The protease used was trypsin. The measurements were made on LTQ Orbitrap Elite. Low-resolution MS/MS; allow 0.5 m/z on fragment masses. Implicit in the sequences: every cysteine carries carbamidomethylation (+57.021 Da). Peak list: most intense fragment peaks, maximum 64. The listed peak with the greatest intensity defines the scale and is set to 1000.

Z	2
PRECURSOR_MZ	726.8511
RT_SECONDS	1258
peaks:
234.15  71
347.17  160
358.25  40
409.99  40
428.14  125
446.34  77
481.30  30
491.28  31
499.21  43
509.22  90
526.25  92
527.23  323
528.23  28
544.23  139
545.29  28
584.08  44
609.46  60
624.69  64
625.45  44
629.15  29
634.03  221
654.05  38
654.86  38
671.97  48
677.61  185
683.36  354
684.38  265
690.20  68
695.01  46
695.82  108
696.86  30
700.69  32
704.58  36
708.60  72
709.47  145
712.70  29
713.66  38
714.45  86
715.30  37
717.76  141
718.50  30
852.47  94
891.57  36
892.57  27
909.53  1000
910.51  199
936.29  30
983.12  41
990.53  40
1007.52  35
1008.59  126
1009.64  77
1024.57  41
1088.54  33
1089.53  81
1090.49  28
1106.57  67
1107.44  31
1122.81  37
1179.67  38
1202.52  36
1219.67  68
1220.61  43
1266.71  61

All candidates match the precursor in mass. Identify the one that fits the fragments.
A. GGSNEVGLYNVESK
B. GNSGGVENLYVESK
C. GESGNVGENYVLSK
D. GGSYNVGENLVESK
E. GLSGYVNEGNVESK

C, that is, GESGNVGENYVLSK. A count of matched b and y ions gives 8 for A, 7 for B, 15 for C, 5 for D and 3 for E.

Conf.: very strong, 99%
Fragment annotation:
y2 234.15
y3 347.17
y4 446.34
y5 609.46
y7 852.47
y8 909.53
y9 1008.59
y11 1179.67
y12 1266.71
y12^2 634.03
b6 544.23
b10 1007.52
b11 1106.57
b12 1219.67
y8-H2O 891.57
b5-NH3 428.14
b6-H2O 526.25
b6-NH3 527.23
b11-H2O 1088.54
b11-NH3 1089.53
b12-NH3 1202.52
prec-H2O^2 717.76
b6-NH3 iso1 528.23
b6 iso1 545.29
y8 iso1 910.51
y9 iso1 1009.64
b11-NH3 iso1 1090.49
b11 iso1 1107.44
b12 iso1 1220.61